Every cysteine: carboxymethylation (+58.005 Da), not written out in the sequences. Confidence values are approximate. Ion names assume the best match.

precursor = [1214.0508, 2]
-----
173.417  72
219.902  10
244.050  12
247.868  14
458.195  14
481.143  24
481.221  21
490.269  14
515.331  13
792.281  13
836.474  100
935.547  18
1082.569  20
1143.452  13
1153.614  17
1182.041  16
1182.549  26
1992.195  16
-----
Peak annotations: 836.474 (y8+), 1082.569 (y10+), 935.547 (y9+), 1153.614 (y11+), 515.331 (y5+)
First choice: SVDDYQECYLAM(+15.99)VPSHAVVAR
Confidence in the match: 0.90
Modified residues: oxidation on M12
Theoretical neutral mass: 2426.0882 Da
Error: -0.5 ppm
Bonds covered: 5 of 20
Protein: Serotransferrin (TF, Q29443)
Protein's organism: Bos taurus

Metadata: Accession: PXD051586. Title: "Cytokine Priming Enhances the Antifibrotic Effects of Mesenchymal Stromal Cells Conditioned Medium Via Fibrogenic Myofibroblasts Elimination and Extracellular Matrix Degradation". The analysed material came from Homo sapiens. The study tests whether conditioned medium from human adipose-derived mesenchymal stromal cells promotes fibrosis resolution in vitro, and whether cytokine priming of the cells enhances this effect. The secreted proteome of resting and cytokine-primed stromal cell conditioned medium from four donors was profiled by label-free LC-MS/MS. Conditioned medium concentrated on 3 kDa filters, protein quantified by Bradford, trypsin digestion; label-free LC-MS/MS on Ultimate 3000 HPLC with Orbitrap Fusion; Mascot search against human SwissProt. Conditions of this sample: strain: adipose-derived mesenchymal stromal cells; material: conditioned medium; treatment: none (resting); extract: proteins retained on 3 kDa filter. Protease for the digest: trypsin. Run on Orbitrap Fusion.